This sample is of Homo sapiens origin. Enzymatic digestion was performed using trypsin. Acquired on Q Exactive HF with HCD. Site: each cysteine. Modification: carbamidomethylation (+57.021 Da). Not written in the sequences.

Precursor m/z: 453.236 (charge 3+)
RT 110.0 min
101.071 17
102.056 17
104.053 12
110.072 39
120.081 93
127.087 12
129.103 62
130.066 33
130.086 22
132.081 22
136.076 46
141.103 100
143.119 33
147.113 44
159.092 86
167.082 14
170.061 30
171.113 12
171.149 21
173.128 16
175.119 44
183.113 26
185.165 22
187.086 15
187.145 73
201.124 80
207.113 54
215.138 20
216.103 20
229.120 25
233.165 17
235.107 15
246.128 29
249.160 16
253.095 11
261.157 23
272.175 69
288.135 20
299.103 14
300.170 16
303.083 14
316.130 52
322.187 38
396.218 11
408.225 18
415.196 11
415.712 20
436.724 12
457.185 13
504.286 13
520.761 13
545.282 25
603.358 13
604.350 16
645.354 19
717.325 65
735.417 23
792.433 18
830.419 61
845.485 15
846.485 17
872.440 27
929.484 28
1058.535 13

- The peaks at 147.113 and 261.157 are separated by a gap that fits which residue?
  Peak-to-peak difference 114.044; matches asparagine (N), residue mass 114.043.

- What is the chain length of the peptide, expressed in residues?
  Residues: 11.

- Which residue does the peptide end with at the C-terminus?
  K (lysine).

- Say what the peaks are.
  120.081 = imm(F) | 159.092 = imm(W) | 272.175 = a2 | 717.325 = y6 | 129.103 = y1-H2O | 830.419 = y7 | 147.113 = y1 | 110.072 = imm(H) | 929.484 = y8 | 545.282 = y4 | 261.157 = y2 | 130.086 = y1-NH3 | 415.712 = y7++ | 408.225 = y3 | 102.056 = imm(E) | 300.170 = b2 | 457.185 = GDHF internal | 1058.535 = y9 | 520.761 = y9-H2O++ | 415.196 = WEV internal

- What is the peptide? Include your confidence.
  IWEVIGDHFNK
Confidence in the match: 0.99
Alternatives: none found